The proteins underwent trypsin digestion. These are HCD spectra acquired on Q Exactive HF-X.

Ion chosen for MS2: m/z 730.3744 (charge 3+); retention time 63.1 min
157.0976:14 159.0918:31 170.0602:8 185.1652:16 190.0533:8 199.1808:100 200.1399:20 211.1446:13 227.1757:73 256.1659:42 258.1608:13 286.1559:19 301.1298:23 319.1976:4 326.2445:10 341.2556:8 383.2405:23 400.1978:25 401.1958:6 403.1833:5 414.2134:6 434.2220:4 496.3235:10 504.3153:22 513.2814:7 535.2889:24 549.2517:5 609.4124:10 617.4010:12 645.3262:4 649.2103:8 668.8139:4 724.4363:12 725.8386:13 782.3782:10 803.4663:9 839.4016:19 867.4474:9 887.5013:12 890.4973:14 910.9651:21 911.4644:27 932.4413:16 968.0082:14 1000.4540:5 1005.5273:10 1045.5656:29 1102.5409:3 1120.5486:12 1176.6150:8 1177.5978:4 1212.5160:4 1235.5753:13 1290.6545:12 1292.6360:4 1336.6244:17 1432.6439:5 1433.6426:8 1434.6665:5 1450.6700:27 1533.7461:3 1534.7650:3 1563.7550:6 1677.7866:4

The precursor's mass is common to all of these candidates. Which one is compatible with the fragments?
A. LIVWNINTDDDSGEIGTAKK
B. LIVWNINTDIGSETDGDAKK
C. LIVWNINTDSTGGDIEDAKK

LIVWNINTDDDSGEIGTAKK, choice A. Matched b and y ions by option: 18 for A, 13 for B and 13 for C.

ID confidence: 99%
Identified fragments: {"159.0918": "immonium W", "199.1808": "a2", "200.1399": "AK internal", "227.1757": "b2", "258.1608": "VW-CO internal", "286.1559": "VW internal", "301.1298": "WN internal", "326.2445": "b3", "400.1978": "VWN internal", "414.2134": "WNI internal", "504.3153": "y5", "513.2814": "IVWN internal", "617.4010": "y6", "668.8139": "y13^2+", "725.8386": "y14^2+", "782.3782": "y15^2+", "803.4663": "y8", "839.4016": "y16^2+", "890.4973": "y9", "932.4413": "y17^2+", "1005.5273": "y10", "1102.5409": "y11-H2O", "1120.5486": "y11", "1235.5753": "y12", "1336.6244": "y13", "1432.6439": "y14-H2O", "1433.6426": "y14-NH3", "1450.6700": "y14", "1563.7550": "y15", "1677.7866": "y16"}
Another precursor seems to contribute: VGVISSIDKNMGTYDIIHVK (3+), giving b2 157.0976, b3 256.1659, y3 383.2405, y4 496.3235, y5 609.4124, y6 724.4363, y7 887.5013, y9 1045.5656, y10 1176.6150, y11 1290.6545